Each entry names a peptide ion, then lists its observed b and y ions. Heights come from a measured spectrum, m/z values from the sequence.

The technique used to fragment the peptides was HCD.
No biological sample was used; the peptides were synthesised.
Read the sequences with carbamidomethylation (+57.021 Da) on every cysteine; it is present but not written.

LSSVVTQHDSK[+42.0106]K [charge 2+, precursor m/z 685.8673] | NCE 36
147.113	20	y1
201.123	31	b2
288.155	17	b3
317.218	19	y2
387.224	10	b4
404.250	40	y3
443.225	20	y7 2+
492.759	21	y8 2+
519.277	42	y4
542.293	8	y9 2+
585.809	9	y10 2+
629.325	14	y11 2+
656.336	77	y5
784.395	19	y6
885.442	100	y7
967.484	10	b9
984.511	86	y8
1083.579	15	y9
1170.611	26	y10
1257.643	9	y11

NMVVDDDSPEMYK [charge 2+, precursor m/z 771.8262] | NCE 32
147.113	8	y1
246.091	100	b2
310.176	12	y2
345.159	87	b3
441.217	15	y3
444.228	2	b4
667.312	42	y5
754.344	32	y6
869.371	14	y7
984.398	17	y8
1099.425	56	y9
1198.493	77	y10
1297.562	30	y11

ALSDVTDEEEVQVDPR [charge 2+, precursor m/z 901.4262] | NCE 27
175.119	2	y1
185.128	10	b2
272.172	100	y2
387.199	23	y3
486.267	15	y4
587.304	4	b6
614.326	21	y5
702.330	2	b7
713.394	9	y6
831.373	3	b8
842.437	10	y7
960.416	3	b9
971.479	12	y8
1089.458	5	b10
1100.522	9	y9
1188.527	4	b11
1215.549	16	y10
1316.585	37	b12
1415.665	7	y12
1530.681	4	b14
1617.724	4	y14

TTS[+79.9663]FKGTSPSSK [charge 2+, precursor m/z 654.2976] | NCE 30
147.113	18	y1
203.103	23	b2
234.145	26	y2
321.177	6	y3
370.101	10	b3
396.217	8	y8 2+
418.230	37	y4
469.751	28	y9 2+
505.262	16	y5
553.250	36	y10 2+
603.774	7	y11 2+
606.309	14	y6
663.331	93	y7
791.426	36	y8
890.366	5	b8
938.494	100	y9
1105.493	6	y10

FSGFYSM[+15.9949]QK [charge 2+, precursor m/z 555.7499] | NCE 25
147.113	5	y1
235.108	78	b2
275.171	5	y2
292.129	25	b3
336.655	4	y5 2+
410.189	6	y6 2+
422.207	8	y3
438.700	7	y7 2+
439.198	12	b4
482.216	12	y8 2+
509.239	41	y4
602.261	3	b5
672.302	76	y5
819.371	18	y6
876.392	100	y7
963.424	46	y8